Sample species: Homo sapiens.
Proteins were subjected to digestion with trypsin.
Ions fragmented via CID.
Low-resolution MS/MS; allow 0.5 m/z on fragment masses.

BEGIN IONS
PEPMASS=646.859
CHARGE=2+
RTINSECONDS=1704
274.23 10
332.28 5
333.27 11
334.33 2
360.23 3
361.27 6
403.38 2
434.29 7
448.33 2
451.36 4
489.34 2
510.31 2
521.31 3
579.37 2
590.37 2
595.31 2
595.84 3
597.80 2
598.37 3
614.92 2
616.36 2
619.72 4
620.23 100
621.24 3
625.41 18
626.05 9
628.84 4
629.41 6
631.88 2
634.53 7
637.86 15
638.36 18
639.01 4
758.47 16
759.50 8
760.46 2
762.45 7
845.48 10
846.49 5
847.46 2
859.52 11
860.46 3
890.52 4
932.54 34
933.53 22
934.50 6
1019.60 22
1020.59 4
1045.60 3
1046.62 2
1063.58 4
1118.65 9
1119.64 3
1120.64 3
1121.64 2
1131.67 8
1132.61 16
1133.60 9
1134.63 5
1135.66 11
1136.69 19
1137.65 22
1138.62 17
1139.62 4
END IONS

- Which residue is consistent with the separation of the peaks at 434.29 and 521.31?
  It works out to 87.02, which fits serine (S) (residue mass 87.03).

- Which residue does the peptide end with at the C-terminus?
  R = arginine.

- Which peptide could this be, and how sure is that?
  1. (+304.21)-ESLQQEVR: 99%

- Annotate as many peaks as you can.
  {"y2": 274.23, "y7": 859.52, "b1": 434.29, "b2": 521.31, "b3": 634.53, "b4": 762.45, "b5": 890.52, "b6": 1019.60, "b7": 1118.65, "b3-H2O": 616.36, "prec-H2O++": 637.86, "y7 13C": 860.46, "b6 13C": 1020.59, "b7 13C": 1119.64}

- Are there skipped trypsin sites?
  No site was missed.

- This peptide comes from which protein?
  TBC1 domain family member 2B (TBC1D2B, Q9UPU7), residues 420 to 427.

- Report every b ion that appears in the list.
  b1, b2, b3, b4, b5, b6 and b7.

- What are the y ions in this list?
  y2 and y7.